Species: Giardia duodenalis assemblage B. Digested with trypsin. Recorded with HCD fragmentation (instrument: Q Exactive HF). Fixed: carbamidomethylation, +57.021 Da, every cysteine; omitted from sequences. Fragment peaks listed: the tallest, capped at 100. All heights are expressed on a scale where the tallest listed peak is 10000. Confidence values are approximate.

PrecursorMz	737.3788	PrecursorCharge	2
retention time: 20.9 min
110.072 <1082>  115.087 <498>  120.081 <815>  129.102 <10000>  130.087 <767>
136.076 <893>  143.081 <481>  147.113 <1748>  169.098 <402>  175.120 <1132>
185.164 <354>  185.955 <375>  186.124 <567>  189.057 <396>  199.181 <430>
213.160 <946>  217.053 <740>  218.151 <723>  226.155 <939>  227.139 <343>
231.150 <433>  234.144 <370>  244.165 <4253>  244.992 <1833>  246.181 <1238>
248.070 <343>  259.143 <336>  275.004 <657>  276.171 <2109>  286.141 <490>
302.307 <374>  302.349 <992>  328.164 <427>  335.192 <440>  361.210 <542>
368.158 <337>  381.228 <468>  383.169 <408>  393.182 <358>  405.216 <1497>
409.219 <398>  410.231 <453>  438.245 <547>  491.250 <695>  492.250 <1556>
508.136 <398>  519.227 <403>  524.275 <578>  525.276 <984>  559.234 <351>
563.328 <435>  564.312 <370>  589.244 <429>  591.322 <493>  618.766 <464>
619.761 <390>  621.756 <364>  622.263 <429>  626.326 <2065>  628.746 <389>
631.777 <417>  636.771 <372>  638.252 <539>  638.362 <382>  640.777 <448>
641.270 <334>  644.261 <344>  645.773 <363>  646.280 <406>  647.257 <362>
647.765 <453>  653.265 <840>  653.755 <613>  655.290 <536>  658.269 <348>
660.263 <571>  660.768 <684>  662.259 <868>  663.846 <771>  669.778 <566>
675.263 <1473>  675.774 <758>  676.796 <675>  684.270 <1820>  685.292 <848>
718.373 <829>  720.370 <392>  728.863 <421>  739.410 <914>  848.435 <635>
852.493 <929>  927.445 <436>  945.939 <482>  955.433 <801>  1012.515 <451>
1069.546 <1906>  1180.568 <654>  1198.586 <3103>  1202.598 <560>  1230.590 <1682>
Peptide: FKEGCLISTGHPK (prob. 0.99)
Mass error: -1.0 ppm; Cleavages seen: 11 of 12; Species: Giardia duodenalis; Residues the ladder does not order: S8-T9
Peaks accounted for: imm. H = 110.072; imm. F = 120.081; y1-H2O = 129.102; y1-NH3 = 130.087; y1 = 147.113; y2-H2O = 226.155; y2-NH3 = 227.139; y2 = 244.165; b2-NH3 = 259.143; b2 = 276.171; y3 = 381.228; internal STGH = 383.169; b3 = 405.216; y4 = 438.245; b5 = 622.263; y6 = 626.326; y12++ = 663.846; prec-NH3++ = 728.863; y7 = 739.410; b7 = 848.435; y8 = 852.493; y9 = 1012.515; y10 = 1069.546; y11-H2O = 1180.568; y11 = 1198.586; a11 = 1202.598; b11 = 1230.590